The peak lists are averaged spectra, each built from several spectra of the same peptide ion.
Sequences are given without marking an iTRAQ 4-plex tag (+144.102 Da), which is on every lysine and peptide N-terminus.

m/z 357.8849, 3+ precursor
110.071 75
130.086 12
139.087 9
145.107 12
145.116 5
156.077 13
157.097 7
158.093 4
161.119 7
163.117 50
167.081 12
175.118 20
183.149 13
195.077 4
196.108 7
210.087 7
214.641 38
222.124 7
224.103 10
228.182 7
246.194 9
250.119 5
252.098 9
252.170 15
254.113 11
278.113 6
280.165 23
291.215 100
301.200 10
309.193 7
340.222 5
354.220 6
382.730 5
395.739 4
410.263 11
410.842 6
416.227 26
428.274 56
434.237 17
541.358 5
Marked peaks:
mz,ion
291.215,y1
428.274,y2
214.641,y2++
541.358,y3
434.237,b3
410.263,y2-H2O
354.220,y5-H2O++
416.227,b3-H2O
110.071,Imm-H
145.107,tag ion
Candidate: TTSPIHK (prob. 0.99)
Modifications: only the fixed ones
Formula: C42[13C]6H82N12[15N]2O13
Calculated monoisotopic mass: 1070.6328 Da
Protein match: ATP synthase subunit beta, chloroplastic (atpB, P19366)
Order not shown by the fragments: T1-S3

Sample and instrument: The sample was sourced from Arabidopsis thaliana. Spectra were acquired by HCD fragmentation.